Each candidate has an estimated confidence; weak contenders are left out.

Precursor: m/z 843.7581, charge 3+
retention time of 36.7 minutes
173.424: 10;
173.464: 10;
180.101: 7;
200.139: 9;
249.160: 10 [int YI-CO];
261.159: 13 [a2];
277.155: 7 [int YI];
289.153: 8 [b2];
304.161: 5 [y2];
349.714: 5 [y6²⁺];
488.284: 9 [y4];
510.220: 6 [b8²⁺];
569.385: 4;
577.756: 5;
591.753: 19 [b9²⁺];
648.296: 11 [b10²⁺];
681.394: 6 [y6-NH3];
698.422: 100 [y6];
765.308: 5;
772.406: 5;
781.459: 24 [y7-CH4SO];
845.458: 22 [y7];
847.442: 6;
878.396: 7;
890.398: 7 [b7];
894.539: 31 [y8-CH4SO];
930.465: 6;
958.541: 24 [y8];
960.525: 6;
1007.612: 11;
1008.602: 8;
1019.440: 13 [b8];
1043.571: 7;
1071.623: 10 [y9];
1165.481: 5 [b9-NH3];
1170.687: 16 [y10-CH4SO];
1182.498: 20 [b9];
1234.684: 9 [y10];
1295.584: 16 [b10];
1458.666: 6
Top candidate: [Delta:H(2)C(2)]-VYEKDNDEYIYILM[Oxidation]PLALRE (likely, 70%)

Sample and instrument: Taxonomy: Fusobacterium nucleatum subsp. nucleatum ATCC 23726. Sample conditions: strain: ATCC 23726. The peptides result from digestion with trypsin. Fragmentation: HCD; instrument: Orbitrap Fusion.